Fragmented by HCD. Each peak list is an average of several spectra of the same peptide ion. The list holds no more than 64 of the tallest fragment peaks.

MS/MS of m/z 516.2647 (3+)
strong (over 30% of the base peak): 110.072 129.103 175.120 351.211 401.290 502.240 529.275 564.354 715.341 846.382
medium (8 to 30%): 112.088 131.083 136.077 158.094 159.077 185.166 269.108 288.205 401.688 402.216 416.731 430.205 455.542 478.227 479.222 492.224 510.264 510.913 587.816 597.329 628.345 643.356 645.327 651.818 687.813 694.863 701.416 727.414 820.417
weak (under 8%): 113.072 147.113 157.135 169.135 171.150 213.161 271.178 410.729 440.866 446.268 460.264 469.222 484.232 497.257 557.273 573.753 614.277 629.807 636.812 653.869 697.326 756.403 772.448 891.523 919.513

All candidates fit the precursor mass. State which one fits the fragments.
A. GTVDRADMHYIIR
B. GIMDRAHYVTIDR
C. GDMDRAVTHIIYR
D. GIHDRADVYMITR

Best fit: A
Count of matched b and y ions: 16 for A, 1 for B, 6 for C and 1 for D.

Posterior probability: 0.99
Annotated peaks: H immonium = 110.07, R-NH3 immonium = 112.09, a2 = 131.08, Y immonium = 136.08, y1-NH3 = 158.09, b2 = 159.08, y1 = 175.12, internal MH = 269.11, y2-NH3 = 271.18, y2 = 288.21, y5^2 = 351.21, y3 = 401.29, y6^2 = 416.73, b9^2 = 492.22, y12^3 = 497.26, prec-H2O^3 = 510.26, b5 = 529.28, y4 = 564.35, b10^2 = 573.75, y9^2 = 587.82, y10-NH3^2 = 636.81, y10^2 = 645.33, y11^2 = 694.86, b7-H2O = 697.33, y5 = 701.42, b7 = 715.34, b8 = 846.38